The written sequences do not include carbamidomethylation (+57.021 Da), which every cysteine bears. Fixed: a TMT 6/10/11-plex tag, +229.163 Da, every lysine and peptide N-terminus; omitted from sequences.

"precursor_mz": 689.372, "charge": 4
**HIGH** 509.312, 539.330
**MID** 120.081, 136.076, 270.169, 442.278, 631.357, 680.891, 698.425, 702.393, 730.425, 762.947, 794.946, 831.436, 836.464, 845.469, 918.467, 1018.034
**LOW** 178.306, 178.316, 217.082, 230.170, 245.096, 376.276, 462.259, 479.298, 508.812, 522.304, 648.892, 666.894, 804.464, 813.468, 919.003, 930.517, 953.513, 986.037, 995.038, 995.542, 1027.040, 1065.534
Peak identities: 539.330 y5 | 509.312 b5^2 | 680.891 b8^2 | 918.467 y8 | 136.076 imm. Y | 702.393 y6 | 794.946 b10^2 | 442.278 y4 | 270.169 y5^2 | 730.425 b9^2 | 120.081 imm. F | 631.357 b7^2 | 845.469 b11^2 | 836.464 b11-18^2 | 831.436 y7 | 1018.034 b14-18^2 | 1027.040 b14^2 | 245.096 internal PM[Oxidation] | 462.259 b2 | 953.513 b13-18^2 | 522.304 y5-17 | 230.170 tag ion | 217.082 internal SE | 919.003 b12^2 | 1065.534 y9
Assignment: MTPTKPM[Oxidation]VVETFSEYPPLGR (99%)
Modifications: oxidation on M7
Chemical formula: C119[13C]8H202N26[15N]2O35S2
Monoisotopic mass: 2753.4538 Da
Observed mass: 2753.459 Da
Residues the ladder does not order: M1-T2, P3-K5, P6-M7, P17-R20

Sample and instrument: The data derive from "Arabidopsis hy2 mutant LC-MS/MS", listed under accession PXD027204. Sample source (organism): Arabidopsis thaliana. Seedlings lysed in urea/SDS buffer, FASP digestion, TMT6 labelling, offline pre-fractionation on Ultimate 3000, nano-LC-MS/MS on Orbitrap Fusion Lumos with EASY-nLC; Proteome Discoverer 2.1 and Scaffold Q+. Recorded for this sample: strain: Col-4; material: seedlings; genotype: wild type; medium: half-strength Murashige and Skoog, 1% sucrose, agar; fraction: 5. The digest was prepared with trypsin. Fragmentation: HCD; instrument: Orbitrap Fusion Lumos.